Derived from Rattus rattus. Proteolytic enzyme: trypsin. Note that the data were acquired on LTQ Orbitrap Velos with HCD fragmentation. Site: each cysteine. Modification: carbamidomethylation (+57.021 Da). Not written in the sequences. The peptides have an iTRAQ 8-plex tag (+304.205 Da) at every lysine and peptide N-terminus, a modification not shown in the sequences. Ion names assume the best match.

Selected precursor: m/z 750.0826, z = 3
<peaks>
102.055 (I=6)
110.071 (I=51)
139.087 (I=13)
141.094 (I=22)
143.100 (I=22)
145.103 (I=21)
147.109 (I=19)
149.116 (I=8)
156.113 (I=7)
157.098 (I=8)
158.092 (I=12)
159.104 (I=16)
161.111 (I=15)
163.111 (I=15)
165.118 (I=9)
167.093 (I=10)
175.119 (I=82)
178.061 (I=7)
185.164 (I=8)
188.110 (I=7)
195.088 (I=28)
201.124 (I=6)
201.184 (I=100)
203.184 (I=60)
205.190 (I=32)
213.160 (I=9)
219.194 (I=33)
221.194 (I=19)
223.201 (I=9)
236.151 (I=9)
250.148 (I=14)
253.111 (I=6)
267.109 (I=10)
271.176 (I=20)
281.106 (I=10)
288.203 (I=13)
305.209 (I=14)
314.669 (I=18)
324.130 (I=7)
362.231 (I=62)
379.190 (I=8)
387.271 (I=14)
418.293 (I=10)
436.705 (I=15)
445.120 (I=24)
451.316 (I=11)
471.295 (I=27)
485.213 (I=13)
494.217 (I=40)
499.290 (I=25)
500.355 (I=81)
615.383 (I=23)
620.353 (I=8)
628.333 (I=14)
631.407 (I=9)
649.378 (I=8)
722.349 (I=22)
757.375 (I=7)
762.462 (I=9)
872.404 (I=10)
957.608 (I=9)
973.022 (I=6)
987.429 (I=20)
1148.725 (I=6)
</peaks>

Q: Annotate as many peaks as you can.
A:
175.119,y1
288.203,y2
387.271,y3
500.355,y4
615.383,y5
1148.725,y7
631.407,y8 2+
362.231,b1
499.290,b2
250.148,b2 2+
628.333,b3
314.669,b3 2+
757.375,b4
379.190,b4 2+
872.404,b5
436.705,b5 2+
987.429,b6
494.217,b6 2+
158.092,y1-NH3
271.176,y2-NH3
485.213,b6-H2O 2+
471.295,a2
185.164,internal-IV-CO
213.160,internal-IV
267.109,internal-HE
649.378,internal-TKD
762.462,internal-DITK
102.055,Imm-E
110.071,Imm-H
305.209,cleaved tag

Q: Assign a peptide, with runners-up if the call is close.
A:
1. GHEEDDITKDIVLR, probability 99%

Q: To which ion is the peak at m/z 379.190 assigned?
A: The signal at m/z 379.190 corresponds to b4 2+, namely the first 4 residues (GHEE), charge 2+.